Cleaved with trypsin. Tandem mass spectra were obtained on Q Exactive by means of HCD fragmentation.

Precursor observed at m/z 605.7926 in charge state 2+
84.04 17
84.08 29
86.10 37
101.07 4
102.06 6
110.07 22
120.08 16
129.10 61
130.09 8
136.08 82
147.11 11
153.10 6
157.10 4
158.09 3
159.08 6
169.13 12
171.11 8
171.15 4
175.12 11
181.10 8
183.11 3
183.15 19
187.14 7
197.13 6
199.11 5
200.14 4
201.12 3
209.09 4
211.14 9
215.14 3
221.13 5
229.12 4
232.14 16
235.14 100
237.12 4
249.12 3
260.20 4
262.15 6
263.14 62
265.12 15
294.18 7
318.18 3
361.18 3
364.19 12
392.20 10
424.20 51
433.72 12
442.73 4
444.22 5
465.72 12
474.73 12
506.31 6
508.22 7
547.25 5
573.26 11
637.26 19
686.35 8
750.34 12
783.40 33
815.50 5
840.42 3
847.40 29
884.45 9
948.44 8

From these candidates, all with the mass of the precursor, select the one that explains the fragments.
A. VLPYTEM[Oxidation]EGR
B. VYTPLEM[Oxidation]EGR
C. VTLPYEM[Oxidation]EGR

Answer: B

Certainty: confident
Explained peaks:
- Imm-E-H2O, 84.04
- Imm-L/I, 86.10
- Imm-E, 102.06
- Imm-Y, 136.08
- y_1-NH3, 158.09
- int TP-CO, 171.11
- y_1, 175.12
- int TP-H2O, 181.10
- int PL-CO, 183.15
- int TP, 199.11
- int PL, 211.14
- y_2, 232.14
- a_2, 235.14
- int YT-CO, 237.12
- b_2, 263.14
- int YT, 265.12
- y_3, 361.18
- b_3, 364.19
- y_7-CH4SO^2, 392.20
- y_7^2, 424.20
- y_8-CH4SO^2, 442.73
- y_4-CH4SO, 444.22
- y_8-H2O^2, 465.72
- y_8^2, 474.73
- y_4, 508.22
- y_9-H2O^2, 547.25
- y_5-CH4SO, 573.26
- y_5, 637.26
- y_6-CH4SO, 686.35
- y_6, 750.34
- y_7-CH4SO, 783.40
- y_7, 847.40
- y_8-CH4SO, 884.45
- y_8, 948.44